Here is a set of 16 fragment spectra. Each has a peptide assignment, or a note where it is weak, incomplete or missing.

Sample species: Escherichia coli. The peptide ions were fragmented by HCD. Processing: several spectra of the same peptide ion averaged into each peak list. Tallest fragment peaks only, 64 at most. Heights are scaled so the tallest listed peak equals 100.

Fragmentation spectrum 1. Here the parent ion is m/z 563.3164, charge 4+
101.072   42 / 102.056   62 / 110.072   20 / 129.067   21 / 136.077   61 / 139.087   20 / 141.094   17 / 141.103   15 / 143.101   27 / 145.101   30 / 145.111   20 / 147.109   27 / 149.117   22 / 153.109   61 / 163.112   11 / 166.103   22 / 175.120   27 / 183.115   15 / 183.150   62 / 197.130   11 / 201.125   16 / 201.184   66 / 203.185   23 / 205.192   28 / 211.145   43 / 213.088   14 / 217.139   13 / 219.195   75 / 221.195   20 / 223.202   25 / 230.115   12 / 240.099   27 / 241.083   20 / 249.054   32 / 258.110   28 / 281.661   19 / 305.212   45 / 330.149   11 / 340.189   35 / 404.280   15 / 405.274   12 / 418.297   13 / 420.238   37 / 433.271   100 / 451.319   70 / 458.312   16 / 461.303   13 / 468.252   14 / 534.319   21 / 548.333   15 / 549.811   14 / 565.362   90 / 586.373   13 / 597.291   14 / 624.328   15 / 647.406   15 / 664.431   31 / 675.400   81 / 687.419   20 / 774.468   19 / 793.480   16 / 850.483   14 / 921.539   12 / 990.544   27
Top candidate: [iTRAQ8plex]-QEIVTDPLEQEVNK[iTRAQ8plex]
Probability correct: 99%
Calculated mass: 2249.2365 Da | Protein's organism: Escherichia coli
Labelled peaks: 433.27 b1 | 565.36 y2 | 675.40 b3 | 451.32 y1 | 102.06 E immonium | 305.21 tag ion | 101.07 Q immonium | 340.19 int. PLE | 664.43 y3 | 990.54 b6 | 534.32 a2 | 774.47 b4 | 793.48 y4 | 647.41 a3 | 548.33 y2-NH3 | 468.25 int. PLEQ | 597.29 int. PLEQE | 921.54 y5 | 405.27 a1

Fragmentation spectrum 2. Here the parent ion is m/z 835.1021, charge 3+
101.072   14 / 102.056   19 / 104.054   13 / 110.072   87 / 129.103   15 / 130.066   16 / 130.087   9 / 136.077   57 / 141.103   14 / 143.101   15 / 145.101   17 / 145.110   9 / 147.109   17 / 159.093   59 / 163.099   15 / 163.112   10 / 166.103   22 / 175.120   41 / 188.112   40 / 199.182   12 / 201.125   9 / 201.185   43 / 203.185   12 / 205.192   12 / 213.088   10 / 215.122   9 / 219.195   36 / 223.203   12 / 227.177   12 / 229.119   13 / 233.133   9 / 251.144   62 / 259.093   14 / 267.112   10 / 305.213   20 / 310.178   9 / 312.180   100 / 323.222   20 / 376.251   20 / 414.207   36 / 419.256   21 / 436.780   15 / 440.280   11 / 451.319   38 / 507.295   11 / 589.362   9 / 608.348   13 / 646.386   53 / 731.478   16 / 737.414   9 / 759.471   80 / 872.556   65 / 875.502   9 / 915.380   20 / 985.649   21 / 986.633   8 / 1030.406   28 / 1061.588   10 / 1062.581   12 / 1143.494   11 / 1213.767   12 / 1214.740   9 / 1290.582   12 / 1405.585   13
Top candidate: [iTRAQ8plex]-NLGGIIIIDFIDMNNEDHR
Probability correct: 99%
Calculated mass: 2502.2844 Da | Protein's organism: Escherichia coli
Labelled peaks: 312.18 y2 | 110.07 H immonium | 759.47 b5 | 872.56 b6 | 646.39 b4 | 175.12 y1 | 1030.41 y8 | 419.26 b1 | 985.65 b7 | 305.21 tag ion | 915.38 y7 | 102.06 E immonium | 731.48 a5 | 1405.59 y11 | 104.05 M immonium | 1213.77 b9 | 1143.49 y9 | 589.36 b3

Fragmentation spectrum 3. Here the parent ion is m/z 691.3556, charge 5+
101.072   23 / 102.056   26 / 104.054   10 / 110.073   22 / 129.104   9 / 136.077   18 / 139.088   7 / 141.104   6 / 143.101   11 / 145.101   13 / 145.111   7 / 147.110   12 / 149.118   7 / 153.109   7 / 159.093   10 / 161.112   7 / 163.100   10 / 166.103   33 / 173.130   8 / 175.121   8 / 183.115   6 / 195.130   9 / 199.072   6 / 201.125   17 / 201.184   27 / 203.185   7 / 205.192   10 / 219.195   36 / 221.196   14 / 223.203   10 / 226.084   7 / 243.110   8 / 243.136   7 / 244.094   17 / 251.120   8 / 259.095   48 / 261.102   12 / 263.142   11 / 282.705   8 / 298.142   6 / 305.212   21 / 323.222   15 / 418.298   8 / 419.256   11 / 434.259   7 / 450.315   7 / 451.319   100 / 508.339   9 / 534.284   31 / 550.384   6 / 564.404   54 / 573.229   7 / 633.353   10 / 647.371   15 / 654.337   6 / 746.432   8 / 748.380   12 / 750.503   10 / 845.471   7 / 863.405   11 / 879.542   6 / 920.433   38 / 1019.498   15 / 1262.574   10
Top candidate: [iTRAQ8plex]-NDVDDGVQDIQN[Deamidated]DVNQLADSLESVLK[iTRAQ8plex]
Probability correct: 45%
Competing matches: [iTRAQ8plex]-NDVDDGVQDIQNDVN[Deamidated]QLADSLESVLK[iTRAQ8plex], probability 45%
Protein's organism: Escherichia coli
Labelled peaks, taking the likeliest candidate: 451.32 y1 | 564.40 y2 | 920.43 b6 | 534.28 b2 | 102.06 E immonium | 101.07 Q immonium | 305.21 tag ion | 1019.50 b7 | 748.38 b4 | 419.26 b1 | 863.41 b5 | 1262.57 b9 | 750.50 y4 | 633.35 b3 | 282.71 y2 2+ | 879.54 y5

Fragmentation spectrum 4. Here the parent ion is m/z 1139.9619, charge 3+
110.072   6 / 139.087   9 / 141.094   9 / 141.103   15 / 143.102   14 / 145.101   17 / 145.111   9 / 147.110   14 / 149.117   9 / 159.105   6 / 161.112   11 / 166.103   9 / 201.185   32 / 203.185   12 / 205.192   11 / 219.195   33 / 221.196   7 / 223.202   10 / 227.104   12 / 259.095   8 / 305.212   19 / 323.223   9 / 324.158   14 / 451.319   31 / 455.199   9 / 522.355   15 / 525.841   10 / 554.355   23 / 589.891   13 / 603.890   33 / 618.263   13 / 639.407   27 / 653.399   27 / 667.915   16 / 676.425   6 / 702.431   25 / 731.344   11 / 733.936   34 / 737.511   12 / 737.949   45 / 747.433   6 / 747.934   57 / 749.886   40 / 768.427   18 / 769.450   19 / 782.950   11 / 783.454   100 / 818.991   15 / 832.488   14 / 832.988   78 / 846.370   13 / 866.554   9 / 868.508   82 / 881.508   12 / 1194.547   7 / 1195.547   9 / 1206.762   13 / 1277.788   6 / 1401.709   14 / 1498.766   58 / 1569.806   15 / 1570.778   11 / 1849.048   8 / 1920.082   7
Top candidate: [iTRAQ8plex]-K[iTRAQ8plex]ELAGVAGC[Carbamidomethyl]AVAIAPPEMYIDMAK[iTRAQ8plex]
Probability correct: 99%
Calculated mass: 3416.8638 Da | Protein's organism: Escherichia coli
Labelled peaks: 783.45 b10 2+ | 868.51 b12 2+ | 832.99 b11 2+ | 1498.77 y10 | 747.93 b9 2+ | 749.89 y10 2+ | 603.89 b6 2+ | 451.32 y1 | 639.41 b7 2+ | 653.40 y3 | 554.36 b5 2+ | 305.21 tag ion | 768.43 y4 | 667.92 b8 2+ | 1569.81 y11 | 522.36 y2 | 324.16 int. PPE | 1401.71 y9 | 618.26 int. PPEMY | 1206.76 b6 | 737.51 b1 | 227.10 int. PE | 881.51 y5 | 731.34 int. PPEMYI | 525.84 b4 2+ | 866.55 b2 | 455.20 int. PPEM | 1277.79 b7

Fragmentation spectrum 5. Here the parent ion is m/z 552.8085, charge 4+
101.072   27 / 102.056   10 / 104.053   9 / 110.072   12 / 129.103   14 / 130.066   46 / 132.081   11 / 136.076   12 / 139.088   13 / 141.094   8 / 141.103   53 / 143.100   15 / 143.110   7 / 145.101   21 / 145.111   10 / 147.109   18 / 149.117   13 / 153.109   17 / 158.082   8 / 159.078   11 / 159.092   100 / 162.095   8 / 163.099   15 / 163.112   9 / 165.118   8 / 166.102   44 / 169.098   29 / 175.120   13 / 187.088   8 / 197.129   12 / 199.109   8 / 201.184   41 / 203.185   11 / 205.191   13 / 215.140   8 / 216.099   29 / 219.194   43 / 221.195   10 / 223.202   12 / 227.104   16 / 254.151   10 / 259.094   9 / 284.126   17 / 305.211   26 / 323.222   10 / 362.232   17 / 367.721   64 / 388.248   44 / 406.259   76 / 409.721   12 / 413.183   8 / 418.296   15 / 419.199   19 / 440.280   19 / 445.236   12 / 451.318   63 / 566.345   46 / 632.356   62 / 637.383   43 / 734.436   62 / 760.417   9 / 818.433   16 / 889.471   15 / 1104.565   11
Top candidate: [iTRAQ8plex]-TPEWASQITGVPADK[iTRAQ8plex]
Probability correct: 99%
Calculated mass: 2207.2048 Da | Protein's organism: Escherichia coli
Labelled peaks: 159.09 W immonium | 406.26 b1 | 367.72 y4 2+ | 451.32 y1 | 632.36 b3 | 734.44 y4 | 566.35 y2 | 637.38 y3 | 101.07 Q immonium | 305.21 tag ion | 284.13 int. PAD | 818.43 b4 | 889.47 b5 | 1104.57 b7 | 102.06 E immonium | 254.15 int. GVP | 413.18 int. PEW

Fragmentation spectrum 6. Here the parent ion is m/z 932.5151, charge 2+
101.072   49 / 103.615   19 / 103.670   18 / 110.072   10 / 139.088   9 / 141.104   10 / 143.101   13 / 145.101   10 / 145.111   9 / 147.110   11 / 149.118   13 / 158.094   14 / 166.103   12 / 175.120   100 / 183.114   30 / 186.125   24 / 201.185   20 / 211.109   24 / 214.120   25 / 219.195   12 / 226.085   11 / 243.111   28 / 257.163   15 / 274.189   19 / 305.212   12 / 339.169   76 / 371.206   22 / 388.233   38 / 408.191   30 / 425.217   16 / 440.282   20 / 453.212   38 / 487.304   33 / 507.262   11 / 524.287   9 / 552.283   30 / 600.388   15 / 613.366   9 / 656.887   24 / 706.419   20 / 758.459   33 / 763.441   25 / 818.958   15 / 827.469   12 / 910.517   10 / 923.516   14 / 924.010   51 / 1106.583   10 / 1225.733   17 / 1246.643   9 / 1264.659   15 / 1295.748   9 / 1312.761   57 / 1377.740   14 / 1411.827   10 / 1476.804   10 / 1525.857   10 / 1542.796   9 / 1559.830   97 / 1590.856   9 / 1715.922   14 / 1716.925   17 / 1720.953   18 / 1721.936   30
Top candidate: [iTRAQ8plex]-Q[Gln->pyro-Glu]VQNVSYGTIVNVR
Probability correct: 90%
Calculated mass: 1863.0157 Da | Protein's organism: Escherichia coli
Labelled peaks: 175.12 y1 | 924.01 prec-NH3 2+ | 101.07 Q immonium | 388.23 y3 | 758.46 y7 | 487.30 y4 | 371.21 y3-NH3 | 274.19 y2 | 1264.66 b9 | 257.16 y2-NH3 | 600.39 y5 | 923.52 prec-H2O 2+ | 1377.74 b10 | 158.09 y1-NH3 | 305.21 tag ion | 1476.80 b11 | 1106.58 b7 | 1246.64 b9-H2O | 1590.86 b12

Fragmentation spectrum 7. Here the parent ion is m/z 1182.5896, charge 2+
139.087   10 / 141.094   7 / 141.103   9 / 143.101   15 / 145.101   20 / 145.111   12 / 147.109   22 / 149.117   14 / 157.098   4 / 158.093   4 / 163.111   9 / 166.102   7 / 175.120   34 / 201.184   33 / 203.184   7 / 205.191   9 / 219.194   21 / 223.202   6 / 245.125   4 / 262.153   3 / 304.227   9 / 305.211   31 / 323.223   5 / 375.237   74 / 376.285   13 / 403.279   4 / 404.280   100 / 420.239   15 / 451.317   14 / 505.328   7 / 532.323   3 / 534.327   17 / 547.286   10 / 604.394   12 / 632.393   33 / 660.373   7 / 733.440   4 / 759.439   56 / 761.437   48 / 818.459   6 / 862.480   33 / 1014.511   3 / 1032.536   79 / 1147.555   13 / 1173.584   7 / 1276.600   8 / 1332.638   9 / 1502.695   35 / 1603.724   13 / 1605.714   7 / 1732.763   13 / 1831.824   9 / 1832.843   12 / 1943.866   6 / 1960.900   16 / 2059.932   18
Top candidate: [iTRAQ8plex]-VEVETPEEN[Deamidated]TGDVIGDLSR
Probability correct: 99%
Calculated mass: 2363.1647 Da | Protein's organism: Escherichia coli
Labelled peaks: 404.28 b1 | 1032.54 y10 | 375.24 y3 | 759.44 y7 | 761.44 b4 | 1502.70 y14 | 175.12 y1 | 632.39 b3 | 862.48 b5 | 305.21 tag ion | 1960.90 y18 | 1147.56 y11 | 1603.72 y15 | 1732.76 y16 | 376.29 a1 | 1832.84 y17 iso1 | 604.39 a3 | 547.29 y5 | 1831.82 y17 | 1332.64 b9 | 1276.60 y12 | 1605.71 b12 | 1173.58 prec-H2O 2+ | 505.33 a2 | 660.37 y6 | 1943.87 y18-NH3 | 245.13 y2-NH3 | 733.44 a4 | 158.09 y1-NH3 | 262.15 y2 | 1014.51 y10-H2O

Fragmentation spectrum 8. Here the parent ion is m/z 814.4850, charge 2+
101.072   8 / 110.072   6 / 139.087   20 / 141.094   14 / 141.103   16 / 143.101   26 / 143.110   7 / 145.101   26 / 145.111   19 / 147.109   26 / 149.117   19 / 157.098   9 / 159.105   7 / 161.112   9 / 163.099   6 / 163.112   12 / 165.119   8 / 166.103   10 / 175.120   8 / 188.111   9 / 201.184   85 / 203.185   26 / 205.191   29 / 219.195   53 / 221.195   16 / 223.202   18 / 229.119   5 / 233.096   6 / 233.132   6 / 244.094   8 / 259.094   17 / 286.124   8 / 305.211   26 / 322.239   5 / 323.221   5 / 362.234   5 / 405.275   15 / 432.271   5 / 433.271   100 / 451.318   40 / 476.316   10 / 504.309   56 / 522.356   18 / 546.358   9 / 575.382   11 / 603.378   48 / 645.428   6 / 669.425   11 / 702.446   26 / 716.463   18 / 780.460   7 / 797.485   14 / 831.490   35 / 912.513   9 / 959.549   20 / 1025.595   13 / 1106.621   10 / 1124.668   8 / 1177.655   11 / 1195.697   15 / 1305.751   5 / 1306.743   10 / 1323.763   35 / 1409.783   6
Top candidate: [iTRAQ8plex]-QAVLDQFAK[iTRAQ8plex]
Probability correct: 99%
Calculated mass: 1626.9555 Da | Protein's organism: Escherichia coli
Labelled peaks: 433.27 b1 | 504.31 b2 | 603.38 b3 | 451.32 y1 | 831.49 b5 | 305.21 tag ion | 959.55 b6 | 716.46 b4 | 522.36 y2 | 1195.70 y8 | 405.28 a1 | 797.49 y4 | 1025.60 y6 | 575.38 a3 | 669.43 y3 | 1177.66 b8 | 1106.62 b7 | 476.32 a2 | 912.51 y5 | 244.09 int. DQ | 101.07 Q immonium | 1124.67 y7 | 780.46 y4-NH3 | 229.12 int. LD

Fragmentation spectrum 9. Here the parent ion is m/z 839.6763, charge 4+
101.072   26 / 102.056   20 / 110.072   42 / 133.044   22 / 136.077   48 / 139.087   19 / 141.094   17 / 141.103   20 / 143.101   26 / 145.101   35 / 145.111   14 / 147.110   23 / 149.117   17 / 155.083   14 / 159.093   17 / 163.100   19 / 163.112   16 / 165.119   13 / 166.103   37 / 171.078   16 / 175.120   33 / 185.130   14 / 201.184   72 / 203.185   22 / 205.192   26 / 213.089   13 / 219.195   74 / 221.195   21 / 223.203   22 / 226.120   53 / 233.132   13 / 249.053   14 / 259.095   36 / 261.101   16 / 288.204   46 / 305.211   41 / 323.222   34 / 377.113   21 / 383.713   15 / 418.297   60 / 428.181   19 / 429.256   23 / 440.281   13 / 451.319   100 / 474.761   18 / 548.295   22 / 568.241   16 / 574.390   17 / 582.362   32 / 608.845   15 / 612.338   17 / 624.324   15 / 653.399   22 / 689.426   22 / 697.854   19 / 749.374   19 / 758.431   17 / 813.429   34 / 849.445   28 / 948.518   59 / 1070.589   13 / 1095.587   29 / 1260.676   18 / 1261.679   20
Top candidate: [iTRAQ8plex]-LGVDC[Carbamidomethyl]VFSTEALVYPQSDGTVC[Carbamidomethyl]AMK[iTRAQ8plex]
Probability correct: 99%
Calculated mass: 3354.6759 Da | Protein's organism: Escherichia coli
Labelled peaks: 451.32 y1 | 418.30 b1 | 948.52 b6 | 136.08 Y immonium | 305.21 tag ion | 813.43 y4 | 582.36 y2 | 1095.59 b7 | 849.45 b5 | 101.07 Q immonium | 653.40 y3 | 133.04 C(cam) immonium | 102.06 E immonium | 428.18 int. PQSD | 749.37 y11 2+ | 574.39 b3

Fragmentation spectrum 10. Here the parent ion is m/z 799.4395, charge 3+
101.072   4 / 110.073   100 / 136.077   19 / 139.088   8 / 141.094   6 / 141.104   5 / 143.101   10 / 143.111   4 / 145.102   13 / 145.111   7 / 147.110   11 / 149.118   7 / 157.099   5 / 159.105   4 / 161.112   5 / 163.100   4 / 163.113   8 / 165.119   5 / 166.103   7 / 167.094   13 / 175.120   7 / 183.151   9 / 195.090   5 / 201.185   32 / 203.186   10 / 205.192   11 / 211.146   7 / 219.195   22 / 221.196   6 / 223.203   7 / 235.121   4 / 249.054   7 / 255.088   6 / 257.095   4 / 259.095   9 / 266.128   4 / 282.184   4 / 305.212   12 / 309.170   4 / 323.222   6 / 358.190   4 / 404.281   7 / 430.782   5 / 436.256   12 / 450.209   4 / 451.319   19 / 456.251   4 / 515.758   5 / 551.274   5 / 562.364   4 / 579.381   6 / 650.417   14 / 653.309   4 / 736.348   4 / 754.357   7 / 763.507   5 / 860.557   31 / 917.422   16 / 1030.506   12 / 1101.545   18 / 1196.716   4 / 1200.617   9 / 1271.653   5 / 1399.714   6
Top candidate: [iTRAQ8plex]-MGC[Carbamidomethyl]TYLAVAAGHPLAQK[iTRAQ8plex]
Probability correct: 99%
Calculated mass: 2395.2966 Da | Protein's organism: Escherichia coli
Labelled peaks: 110.07 H immonium | 860.56 y5 | 451.32 y1 | 136.08 Y immonium | 1101.55 b7 | 917.42 b5 | 650.42 y3 | 167.09 int. GH-CO | 305.21 tag ion | 436.26 b1 | 1030.51 b6 | 183.15 int. PL-CO | 1200.62 b8 | 754.36 b4 | 211.15 int. PL | 1399.71 b11 | 579.38 y2 | 195.09 int. GH | 1271.65 b9 | 430.78 y5 2+ | 763.51 y4 | 235.12 int. HP | 736.35 b4-H2O | 266.13 int. AGH | 653.31 b3 | 101.07 Q immonium | 282.18 int. PLA | 1196.72 y9

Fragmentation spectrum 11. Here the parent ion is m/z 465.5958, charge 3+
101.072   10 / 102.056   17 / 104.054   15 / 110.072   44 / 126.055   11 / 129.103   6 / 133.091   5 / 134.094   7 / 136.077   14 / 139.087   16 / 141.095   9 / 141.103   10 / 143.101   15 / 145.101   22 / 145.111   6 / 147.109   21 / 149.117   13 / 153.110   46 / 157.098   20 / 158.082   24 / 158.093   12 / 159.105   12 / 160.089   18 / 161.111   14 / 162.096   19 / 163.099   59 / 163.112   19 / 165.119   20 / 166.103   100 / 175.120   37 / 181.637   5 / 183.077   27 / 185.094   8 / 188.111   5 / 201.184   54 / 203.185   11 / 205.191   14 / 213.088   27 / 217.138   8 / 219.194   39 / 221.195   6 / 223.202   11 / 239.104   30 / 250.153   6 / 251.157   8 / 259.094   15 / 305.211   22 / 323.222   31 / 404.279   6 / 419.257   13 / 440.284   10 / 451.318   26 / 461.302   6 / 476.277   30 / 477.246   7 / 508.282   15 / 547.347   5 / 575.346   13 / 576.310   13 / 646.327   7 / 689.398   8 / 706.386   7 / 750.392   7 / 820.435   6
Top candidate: [iTRAQ8plex]-NGVMIVNTSR
Probability correct: 90%
Calculated mass: 1393.7654 Da | Protein's organism: Escherichia coli
Labelled peaks: 175.12 y1 | 476.28 b2 | 305.21 tag ion | 104.05 M immonium | 419.26 b1 | 575.35 b3 | 576.31 y5 | 158.09 y1-NH3 | 689.40 y6 | 477.25 y4 | 706.39 b4 | 820.44 y7 | 547.35 a3

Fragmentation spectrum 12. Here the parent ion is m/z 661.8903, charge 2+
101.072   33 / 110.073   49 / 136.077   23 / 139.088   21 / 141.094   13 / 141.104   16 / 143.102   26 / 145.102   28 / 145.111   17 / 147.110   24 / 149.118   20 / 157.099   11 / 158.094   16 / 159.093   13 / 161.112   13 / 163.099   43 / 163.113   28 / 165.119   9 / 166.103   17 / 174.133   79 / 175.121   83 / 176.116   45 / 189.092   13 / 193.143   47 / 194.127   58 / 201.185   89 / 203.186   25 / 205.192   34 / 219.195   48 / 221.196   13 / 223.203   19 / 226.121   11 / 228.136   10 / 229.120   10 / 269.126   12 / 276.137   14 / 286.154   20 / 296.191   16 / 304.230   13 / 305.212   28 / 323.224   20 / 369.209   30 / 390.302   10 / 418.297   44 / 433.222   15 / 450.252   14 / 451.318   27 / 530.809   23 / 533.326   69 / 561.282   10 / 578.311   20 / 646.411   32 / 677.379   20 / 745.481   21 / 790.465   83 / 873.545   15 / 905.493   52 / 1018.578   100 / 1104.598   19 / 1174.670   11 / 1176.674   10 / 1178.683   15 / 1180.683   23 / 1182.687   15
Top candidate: [iTRAQ8plex]-LDLVQFQR
Probability correct: 99%
Calculated mass: 1321.7661 Da | Protein's organism: Escherichia coli
Labelled peaks: 790.47 y6 | 175.12 y1 | 533.33 b2 | 905.49 y7 | 418.30 b1 | 101.07 Q immonium | 646.41 b3 | 305.21 tag ion | 745.48 b4 | 578.31 y4 | 677.38 y5 | 286.15 y2-NH3 | 158.09 y1-NH3 | 433.22 y3-NH3 | 873.55 b5 | 450.25 y3 | 390.30 a1 | 561.28 y4-NH3

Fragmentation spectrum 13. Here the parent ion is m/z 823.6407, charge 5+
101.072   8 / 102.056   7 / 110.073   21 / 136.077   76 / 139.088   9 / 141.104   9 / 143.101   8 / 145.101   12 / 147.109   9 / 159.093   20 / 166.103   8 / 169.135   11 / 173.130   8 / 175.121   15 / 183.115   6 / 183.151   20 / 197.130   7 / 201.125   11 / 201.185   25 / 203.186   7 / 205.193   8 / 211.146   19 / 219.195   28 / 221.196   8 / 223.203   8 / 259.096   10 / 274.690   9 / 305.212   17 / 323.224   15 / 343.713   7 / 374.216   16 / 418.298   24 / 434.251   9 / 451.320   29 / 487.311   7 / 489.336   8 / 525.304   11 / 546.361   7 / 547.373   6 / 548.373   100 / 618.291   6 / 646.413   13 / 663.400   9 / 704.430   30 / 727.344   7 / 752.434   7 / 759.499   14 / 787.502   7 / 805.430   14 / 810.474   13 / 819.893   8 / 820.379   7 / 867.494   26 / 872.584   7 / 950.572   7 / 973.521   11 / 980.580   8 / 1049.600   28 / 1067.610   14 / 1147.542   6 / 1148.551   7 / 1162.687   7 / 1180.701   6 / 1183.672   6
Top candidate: [iTRAQ8plex]-LAGTGYLSILPVDQGVEHSAGASFAANPLYFDPK[iTRAQ8plex]
Probability correct: 90%
Calculated mass: 4113.1673 Da | Protein's organism: Escherichia coli
Labelled peaks: 548.37 y2 | 136.08 Y immonium | 704.43 b5 | 451.32 y1 | 1049.60 b8-H2O | 867.49 b6 | 418.30 b1 | 110.07 H immonium | 183.15 int. LP-CO | 211.15 int. LP | 305.21 tag ion | 1067.61 b8 | 810.47 y4 | 169.14 int. PV-CO | 973.52 y5 | 201.13 int. LS | 663.40 y3 | 274.69 y2 2+ | 489.34 b2 | 173.13 int. LS-CO | 980.58 b7 | 101.07 Q immonium | 197.13 int. PV | 1162.69 b9-H2O | 102.06 E immonium | 546.36 b3 | 1183.67 y7 | 1180.70 b9 | 183.12 int. LS-H2O

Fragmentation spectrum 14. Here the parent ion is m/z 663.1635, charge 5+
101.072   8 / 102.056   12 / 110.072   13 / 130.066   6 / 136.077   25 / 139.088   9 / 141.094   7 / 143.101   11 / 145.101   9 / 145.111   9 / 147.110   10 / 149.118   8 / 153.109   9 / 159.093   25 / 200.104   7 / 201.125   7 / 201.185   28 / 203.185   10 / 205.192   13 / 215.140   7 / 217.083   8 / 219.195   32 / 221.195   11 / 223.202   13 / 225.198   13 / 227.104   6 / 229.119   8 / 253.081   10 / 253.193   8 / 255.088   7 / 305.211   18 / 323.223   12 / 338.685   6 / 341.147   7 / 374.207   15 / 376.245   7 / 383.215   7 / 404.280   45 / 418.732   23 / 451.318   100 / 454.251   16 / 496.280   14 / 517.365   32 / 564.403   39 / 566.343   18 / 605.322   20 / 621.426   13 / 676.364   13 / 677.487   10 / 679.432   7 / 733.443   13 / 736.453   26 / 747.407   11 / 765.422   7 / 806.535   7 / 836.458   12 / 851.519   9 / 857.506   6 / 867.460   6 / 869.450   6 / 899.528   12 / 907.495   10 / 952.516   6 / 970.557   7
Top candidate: [iTRAQ8plex]-VLPENWWQHPAALGATDSDIEIIK[iTRAQ8plex]
Probability correct: 90%
Calculated mass: 3310.7811 Da | Protein's organism: Escherichia coli
Labelled peaks: 451.32 y1 | 404.28 b1 | 564.40 y2 | 517.37 b2 | 159.09 W immonium | 305.21 tag ion | 110.07 H immonium | 102.06 E immonium | 677.49 y3 | 101.07 Q immonium | 341.15 int. PEN | 806.54 y4 | 867.46 b12 2+ | 952.52 b14 2+ | 857.51 b5

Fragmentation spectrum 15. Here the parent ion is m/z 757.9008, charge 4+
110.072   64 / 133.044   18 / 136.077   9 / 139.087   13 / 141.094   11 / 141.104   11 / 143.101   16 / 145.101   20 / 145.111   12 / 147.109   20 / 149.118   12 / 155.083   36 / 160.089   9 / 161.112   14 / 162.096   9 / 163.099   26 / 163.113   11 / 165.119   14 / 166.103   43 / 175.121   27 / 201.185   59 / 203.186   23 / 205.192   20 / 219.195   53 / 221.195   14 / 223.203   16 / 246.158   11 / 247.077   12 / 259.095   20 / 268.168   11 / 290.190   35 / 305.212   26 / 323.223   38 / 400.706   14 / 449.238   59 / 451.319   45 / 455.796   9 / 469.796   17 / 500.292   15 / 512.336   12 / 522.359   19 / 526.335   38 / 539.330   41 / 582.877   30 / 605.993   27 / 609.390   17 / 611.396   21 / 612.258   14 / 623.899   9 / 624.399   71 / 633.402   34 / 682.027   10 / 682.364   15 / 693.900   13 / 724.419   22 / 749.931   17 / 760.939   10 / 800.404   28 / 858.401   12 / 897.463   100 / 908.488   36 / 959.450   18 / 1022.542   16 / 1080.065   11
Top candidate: [iTRAQ8plex]-K[iTRAQ8plex]YRPETDMADLDNFDSAK[iTRAQ8plex]
Probability correct: 90%
Calculated mass: 3027.5740 Da | Protein's organism: Escherichia coli
Labelled peaks: 451.32 y1 | 908.49 b10 2+ | 605.99 b10 3+ | 305.21 tag ion | 724.42 y4 | 522.36 y2 | 749.93 b7 2+ | 609.39 y3 | 1022.54 b12 2+ | 500.29 b7 3+ | 682.36 b12 3+ iso1 | 682.03 b12 3+ | 136.08 Y immonium

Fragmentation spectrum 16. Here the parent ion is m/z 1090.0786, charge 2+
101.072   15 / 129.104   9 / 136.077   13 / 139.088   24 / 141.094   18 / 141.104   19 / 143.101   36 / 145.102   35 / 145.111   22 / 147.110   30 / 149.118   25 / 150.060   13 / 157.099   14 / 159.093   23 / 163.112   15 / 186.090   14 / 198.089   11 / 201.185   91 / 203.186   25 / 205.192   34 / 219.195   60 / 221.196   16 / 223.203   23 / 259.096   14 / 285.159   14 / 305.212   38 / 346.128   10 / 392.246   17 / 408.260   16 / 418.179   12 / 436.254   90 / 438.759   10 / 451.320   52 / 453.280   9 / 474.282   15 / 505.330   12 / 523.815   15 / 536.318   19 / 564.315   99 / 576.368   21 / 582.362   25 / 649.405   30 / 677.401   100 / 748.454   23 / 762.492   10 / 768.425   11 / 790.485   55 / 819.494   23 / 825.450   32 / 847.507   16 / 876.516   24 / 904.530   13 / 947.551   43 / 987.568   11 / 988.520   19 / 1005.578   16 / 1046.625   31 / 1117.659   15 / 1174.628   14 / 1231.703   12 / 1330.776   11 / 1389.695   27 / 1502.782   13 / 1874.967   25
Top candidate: [iTRAQ8plex]-MQLIGGTWYGGEMK[iTRAQ8plex]
Probability correct: 99%
Calculated mass: 2178.1427 Da | Protein's organism: Escherichia coli
Labelled peaks: 677.40 b3 | 564.32 b2 | 436.25 b1 | 790.49 b4 | 451.32 y1 | 305.21 tag ion | 825.45 y5 | 649.41 a3 | 1389.70 y10 | 582.36 y2 | 159.09 W immonium | 536.32 a2 | 988.52 y6 | 408.26 a1 | 1005.58 b7 | 847.51 b5 | 101.07 Q immonium | 904.53 b6 | 1502.78 y11 | 136.08 Y immonium | 987.57 b7-H2O | 768.43 y4 | 762.49 a4